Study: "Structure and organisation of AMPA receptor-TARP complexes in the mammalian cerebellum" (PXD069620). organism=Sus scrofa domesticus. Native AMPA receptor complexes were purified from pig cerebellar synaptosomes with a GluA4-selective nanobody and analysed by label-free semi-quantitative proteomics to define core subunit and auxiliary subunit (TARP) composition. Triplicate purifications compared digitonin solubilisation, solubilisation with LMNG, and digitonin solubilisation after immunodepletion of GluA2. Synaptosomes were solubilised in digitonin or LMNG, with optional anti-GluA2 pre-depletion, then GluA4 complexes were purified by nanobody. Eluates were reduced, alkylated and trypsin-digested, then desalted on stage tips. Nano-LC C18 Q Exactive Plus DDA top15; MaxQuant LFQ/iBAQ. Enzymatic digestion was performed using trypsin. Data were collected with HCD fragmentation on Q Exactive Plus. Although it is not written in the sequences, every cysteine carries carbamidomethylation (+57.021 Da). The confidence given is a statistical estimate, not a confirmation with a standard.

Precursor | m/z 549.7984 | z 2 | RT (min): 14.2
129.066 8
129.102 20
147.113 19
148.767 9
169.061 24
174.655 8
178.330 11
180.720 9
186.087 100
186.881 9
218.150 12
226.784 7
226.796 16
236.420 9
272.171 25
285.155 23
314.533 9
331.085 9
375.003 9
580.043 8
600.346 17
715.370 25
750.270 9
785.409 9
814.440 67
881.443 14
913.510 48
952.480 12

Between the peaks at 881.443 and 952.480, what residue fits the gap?
The difference is 71.037, which corresponds to alanine (A), residue mass 71.037.

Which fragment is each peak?
y1+ at 147.113, y2+ at 218.150, y5+ at 600.346, y6+ at 715.370, y7+ at 814.440, y8+ at 913.510, b2+ at 186.087, b3+ at 285.155, b8+ at 881.443, b9+ at 952.480, y1-H2O+ at 129.102, b2-NH3+ at 169.061

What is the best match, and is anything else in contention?
GQVVDRPEAK (confidence 99%)

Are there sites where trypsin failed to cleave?
No.

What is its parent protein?
Reticulon (RTN1, A0A4X1WD33), residues 378 to 387.